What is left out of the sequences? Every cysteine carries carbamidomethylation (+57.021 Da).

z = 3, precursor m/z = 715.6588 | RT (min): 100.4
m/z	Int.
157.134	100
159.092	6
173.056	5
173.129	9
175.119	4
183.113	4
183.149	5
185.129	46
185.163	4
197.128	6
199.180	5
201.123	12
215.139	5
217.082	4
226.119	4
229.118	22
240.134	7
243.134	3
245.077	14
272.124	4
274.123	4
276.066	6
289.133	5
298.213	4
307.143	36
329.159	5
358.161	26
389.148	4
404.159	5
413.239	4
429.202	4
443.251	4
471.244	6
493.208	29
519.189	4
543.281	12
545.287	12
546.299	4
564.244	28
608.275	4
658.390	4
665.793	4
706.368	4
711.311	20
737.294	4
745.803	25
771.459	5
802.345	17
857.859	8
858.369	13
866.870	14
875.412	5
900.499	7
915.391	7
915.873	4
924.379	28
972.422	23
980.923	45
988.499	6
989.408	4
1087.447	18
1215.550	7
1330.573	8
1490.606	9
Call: AILDEICDKDGGFFAGECK [confident]
Intensity explained: 81%
Bonds covered: 14 of 18
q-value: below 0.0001
Species: Nematostella vectensis
Order taken from the database: A1-I2, G12-F13, G16-E17, C18-K19
Annotation:
ion	m/z
a2	157.134
int DG	173.056
b2	185.129
int LD-CO	201.123
int EI-CO	215.139
int DE-CO	217.082
int LD	229.118
int EI	243.134
int DE	245.077
int IC	274.123
int CD	276.066
y2-H2O	289.133
b3	298.213
y2	307.143
int LDE	358.161
int ICD	389.148
int CDK	404.159
b4	413.239
int ILDE	471.244
y4	493.208
int CDKD	519.189
y5	564.244
y11^2+	608.275
y12^2+	665.793
y6	711.311
y13-NH3^2+	737.294
y13^2+	745.803
y14^2+	802.345
y15-H2O^2+	857.859
y15^2+	866.870
y8	915.391
y16-NH3^2+	915.873
y16^2+	924.379
y9	972.422
y17^2+	980.923
y10	1087.447
y11	1215.550
y12	1330.573
y13	1490.606

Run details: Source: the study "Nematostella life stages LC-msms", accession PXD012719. Source organism: Nematostella vectensis. Digestion enzyme: trypsin. Precursors were fragmented using HCD; instrument: Q Exactive.